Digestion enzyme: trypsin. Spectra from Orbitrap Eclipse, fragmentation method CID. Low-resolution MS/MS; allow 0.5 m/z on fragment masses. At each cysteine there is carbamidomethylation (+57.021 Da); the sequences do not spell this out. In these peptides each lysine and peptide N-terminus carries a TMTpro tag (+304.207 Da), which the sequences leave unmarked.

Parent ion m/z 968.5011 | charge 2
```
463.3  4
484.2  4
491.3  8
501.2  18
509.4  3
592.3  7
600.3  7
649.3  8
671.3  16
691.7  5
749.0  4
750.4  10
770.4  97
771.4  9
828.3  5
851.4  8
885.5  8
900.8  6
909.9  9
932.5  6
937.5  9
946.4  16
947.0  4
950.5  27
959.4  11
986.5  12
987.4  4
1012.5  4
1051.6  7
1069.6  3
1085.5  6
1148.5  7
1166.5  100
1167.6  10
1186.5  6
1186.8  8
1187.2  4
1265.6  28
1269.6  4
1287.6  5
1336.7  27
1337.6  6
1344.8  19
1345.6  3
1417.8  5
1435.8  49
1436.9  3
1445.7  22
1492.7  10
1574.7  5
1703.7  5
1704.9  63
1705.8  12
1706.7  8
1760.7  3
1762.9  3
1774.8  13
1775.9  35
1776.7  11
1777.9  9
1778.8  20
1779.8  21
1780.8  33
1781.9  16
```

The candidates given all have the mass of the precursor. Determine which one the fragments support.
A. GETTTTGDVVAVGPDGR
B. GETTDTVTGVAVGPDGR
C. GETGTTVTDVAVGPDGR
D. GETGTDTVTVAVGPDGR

(C)
Ion matches (b and y): 15 for A, 16 for B, 25 for C and 19 for D.

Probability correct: 0.99
Fragment matches:
y5 501.2
y6 +V 600.3
y7 +A 671.3
y8 +V 770.4
y9 +D 885.5
y10 +T 986.5
y11 +V 1085.5
y12 +T 1186.5
y13 +T 1287.6
y14 +G 1344.8
y15 +T 1445.7
y16 +E 1574.7
b2 +GE 491.3
b3 +T 592.3
b4 +G 649.3
b5 +T 750.4
b6 +T 851.4
b7 +V 950.5
b8 +T 1051.6
b9 +D 1166.5
b10 +V 1265.6
b11 +A 1336.7
b12 +V 1435.8
b13 +G 1492.7
b15 +PD 1704.9
y5-NH3 484.2
y13-H2O 1269.6
b7-H2O 932.5
b9-H2O 1148.5
b12-H2O 1417.8
a2 463.3
parent-H2O(2+) 959.4
y8 isotope 771.4
y10 isotope 987.4
b9 isotope 1167.6
b11 isotope 1337.6
y14 isotope 1345.6
b12 isotope 1436.9
b15 isotope 1705.8